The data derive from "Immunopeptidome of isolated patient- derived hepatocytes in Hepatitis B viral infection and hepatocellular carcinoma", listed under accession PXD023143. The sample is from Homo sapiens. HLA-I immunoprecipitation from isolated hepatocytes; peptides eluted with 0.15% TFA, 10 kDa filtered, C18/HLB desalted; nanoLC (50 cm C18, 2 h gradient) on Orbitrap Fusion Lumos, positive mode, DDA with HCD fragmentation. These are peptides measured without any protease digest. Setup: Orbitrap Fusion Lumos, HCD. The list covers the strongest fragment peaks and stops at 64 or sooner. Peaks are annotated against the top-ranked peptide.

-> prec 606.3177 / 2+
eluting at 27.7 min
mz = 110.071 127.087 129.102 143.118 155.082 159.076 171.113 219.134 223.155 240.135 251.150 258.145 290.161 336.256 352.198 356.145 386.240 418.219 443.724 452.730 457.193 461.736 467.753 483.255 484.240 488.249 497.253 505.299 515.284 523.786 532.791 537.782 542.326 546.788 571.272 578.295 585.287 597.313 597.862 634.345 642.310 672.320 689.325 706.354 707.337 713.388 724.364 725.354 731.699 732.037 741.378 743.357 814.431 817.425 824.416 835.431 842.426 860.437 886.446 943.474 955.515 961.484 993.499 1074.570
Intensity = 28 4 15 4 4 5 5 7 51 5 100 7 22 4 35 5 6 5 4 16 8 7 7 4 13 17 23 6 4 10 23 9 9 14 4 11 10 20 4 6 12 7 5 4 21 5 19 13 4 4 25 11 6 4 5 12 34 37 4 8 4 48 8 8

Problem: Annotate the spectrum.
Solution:
219.134 y2
505.299 y5
634.345 y6
860.437 y8
961.484 y9
1074.570 y10
251.150 b2
352.198 b3
578.295 b5
707.337 b6
835.431 b7
418.219 b7(2+)
461.736 b8(2+)
993.499 b9
497.253 b9(2+)
546.788 b10(2+)
842.426 y8-H2O
943.474 y9-H2O
689.325 b6-H2O
817.425 b7-H2O
452.730 b8-H2O(2+)
488.249 b9-H2O(2+)
223.155 a2
597.313 prec-H2O(2+)
143.118 AV-CO internal
159.076 SA internal
171.113 AV internal
240.135 EK-H2O internal
258.145 EK internal
356.145 PEE internal
386.240 KSAV internal
457.193 TPEE internal
484.240 PEEK internal
571.272 PEEKS internal
642.310 PEEKSA internal
110.071 H immonium

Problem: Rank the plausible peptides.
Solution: HLTPEEKSAVT, very strong, 99%

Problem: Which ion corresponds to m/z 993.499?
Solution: The m/z 993.499 peak is b9, meaning the first 9 residues (HLTPEEKSA), charge 1+.

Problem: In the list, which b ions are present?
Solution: b2, b3, b5, b6, b7, b8, b9 and b10.

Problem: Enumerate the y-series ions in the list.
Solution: y2, y5, y6, y8, y9 and y10.